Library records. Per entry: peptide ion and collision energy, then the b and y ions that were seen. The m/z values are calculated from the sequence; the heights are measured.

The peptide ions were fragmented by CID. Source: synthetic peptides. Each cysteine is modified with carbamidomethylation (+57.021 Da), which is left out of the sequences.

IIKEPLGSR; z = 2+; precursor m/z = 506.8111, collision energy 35
  175.119 <11> <y1>
  216.632 <2> <y4++>
  227.175 <76> <b2>
  242.660 <22> <b4++>
  262.151 <6> <y2>
  265.158 <12> <y5++>
  291.186 <1> <b5++>
  319.172 <24> <y3>
  329.680 <1> <y6++>
  355.270 <57> <b3>
  376.239 <17> <b7++>
  393.727 <1000> <y7++>
  419.755 <4> <b8++>
  432.257 <16> <y4>
  450.269 <202> <y8++>
  484.313 <350> <b4>
  529.309 <799> <y5>
  581.366 <4> <b5>
  658.352 <541> <y6>
  694.450 <10> <b6>
  751.471 <5> <b7>
  786.447 <530> <y7>
  838.503 <7> <b8>
  899.531 <12> <y8>

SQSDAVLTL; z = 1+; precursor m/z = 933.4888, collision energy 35
  303.130 <12> <b3>
  346.234 <7> <y3>
  418.157 <67> <b4>
  445.302 <16> <y4>
  489.194 <69> <b5>
  516.339 <14> <y5>
  588.262 <524> <b6>
  631.366 <11> <y6>
  701.346 <848> <b7>
  718.398 <57> <y7>
  802.394 <1000> <b8>
  846.457 <1> <y8>

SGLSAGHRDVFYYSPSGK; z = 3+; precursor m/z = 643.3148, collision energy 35
  204.134 <11> <y2>
  238.129 <1> <y5++>
  258.145 <68> <b3>
  291.166 <18> <y3>
  345.177 <72> <b4>
  383.701 <25> <b8++>
  388.219 <205> <y4>
  401.193 <29> <y7++>
  416.214 <53> <b5>
  441.215 <275> <b9++>
  473.235 <69> <b6>
  475.251 <208> <y5>
  490.749 <558> <b10++>
  524.261 <13> <y9++>
  564.283 <449> <b11++>
  610.294 <106> <b7>
  638.314 <93> <y6>
  645.815 <10> <b12++>
  659.825 <140> <y11++>
  727.347 <130> <b13++>
  728.354 <309> <y12++>
  756.865 <1000> <y13++>
  766.395 <13> <b8>
  770.863 <138> <b14++>
  792.384 <716> <y14++>
  801.378 <438> <y7>
  819.389 <28> <b15++>
  835.900 <823> <y15++>
  862.905 <49> <b16++>
  881.422 <34> <b9>
  891.416 <92> <b17++>
  892.442 <185> <y16++>
  920.952 <11> <y17++>
  948.446 <379> <y8>
  980.491 <64> <b10>
  1047.515 <69> <y9>
  1127.559 <37> <b11>
  1162.542 <24> <y10>
  1290.623 <3> <b12>
  1453.686 <10> <b13>
  1455.702 <2> <y12>
  1540.718 <9> <b14>

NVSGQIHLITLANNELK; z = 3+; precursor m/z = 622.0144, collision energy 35
  195.123 <1> <y3++>
  214.119 <37> <b2>
  252.145 <1> <y4++>
  260.197 <2> <y2>
  301.151 <3> <b3>
  309.166 <1> <y5++>
  344.685 <1> <y6++>
  358.172 <3> <b4>
  368.690 <1> <b7++>
  389.239 <1> <y3>
  401.227 <4> <y7++>
  425.233 <4> <b8++>
  451.751 <5> <y8++>
  481.775 <21> <b9++>
  486.231 <3> <b5>
  503.282 <4> <y4>
  508.293 <3> <y9++>
  564.835 <1> <y10++>
  588.840 <23> <b11++>
  599.315 <3> <b6>
  617.325 <3> <y5>
  633.364 <7> <y11++>
  681.380 <4> <b13++>
  688.362 <35> <y6>
  689.906 <18> <y12++>
  736.374 <1> <b7>
  738.402 <1> <b14++>
  753.936 <3> <y13++>
  782.446 <74> <y14++>
  801.446 <12> <y7>
  802.923 <8> <b15++>
  825.962 <1000> <y15++>
  849.458 <3> <b8>
  875.497 <3> <y16++>
  902.494 <32> <y8>
  962.542 <4> <b9>
  1015.578 <4> <y9>
  1063.589 <2> <b10>
  1128.662 <1> <y10>
  1176.674 <1> <b11>
  1247.711 <1> <b12>
  1265.721 <1> <y11>
  1361.754 <1> <b13>
  1378.805 <1> <y12>

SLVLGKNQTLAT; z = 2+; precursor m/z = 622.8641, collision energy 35
  191.103 <30> <y2>
  201.123 <50> <b2>
  300.192 <145> <b3>
  304.187 <17> <y3>
  388.219 <5> <y7++>
  405.234 <30> <y4>
  413.276 <107> <b4>
  416.730 <5> <y8++>
  470.297 <22> <b5>
  471.274 <67> <b9++>
  473.272 <59> <y9++>
  522.806 <136> <y10++>
  527.816 <320> <b10++>
  533.293 <20> <y5>
  563.335 <1000> <b11++>
  579.348 <22> <y11++>
  598.392 <47> <b6>
  647.336 <20> <y6>
  712.435 <21> <b7>
  775.431 <19> <y7>
  832.452 <234> <y8>
  840.494 <70> <b8>
  941.541 <92> <b9>
  945.536 <124> <y9>
  1044.605 <21> <y10>
  1054.625 <212> <b10>
  1125.663 <17> <b11>
  1157.689 <1> <y11>

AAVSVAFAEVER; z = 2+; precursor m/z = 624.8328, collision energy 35
  175.119 <3> <y1>
  242.150 <46> <b3>
  304.162 <114> <y2>
  329.182 <60> <b4>
  403.230 <145> <y3>
  411.211 <34> <y7++>
  428.250 <205> <b5>
  460.745 <4> <y8++>
  499.287 <206> <b6>
  504.261 <21> <y9++>
  532.273 <351> <y4>
  553.796 <172> <y10++>
  603.310 <332> <y5>
  646.356 <94> <b7>
  717.393 <143> <b8>
  750.378 <649> <y6>
  821.415 <1000> <y7>
  846.436 <88> <b9>
  920.484 <106> <y8>
  945.504 <97> <b10>
  1007.516 <208> <y9>
  1074.547 <109> <b11>
  1106.584 <32> <y10>
  1177.621 <1> <y11>

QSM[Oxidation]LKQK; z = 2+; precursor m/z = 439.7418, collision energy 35
  147.113 <504> <y1>
  216.098 <281> <b2>
  275.171 <372> <y2>
  302.660 <116> <b5++>
  332.197 <181> <y5++>
  363.133 <89> <b3>
  366.689 <326> <b6++>
  375.713 <793> <y6++>
  403.266 <1000> <y3>
  476.217 <139> <b4>
  516.350 <167> <y4>
  604.312 <318> <b5>
  663.386 <664> <y5>
  732.371 <560> <b6>
  750.418 <372> <y6>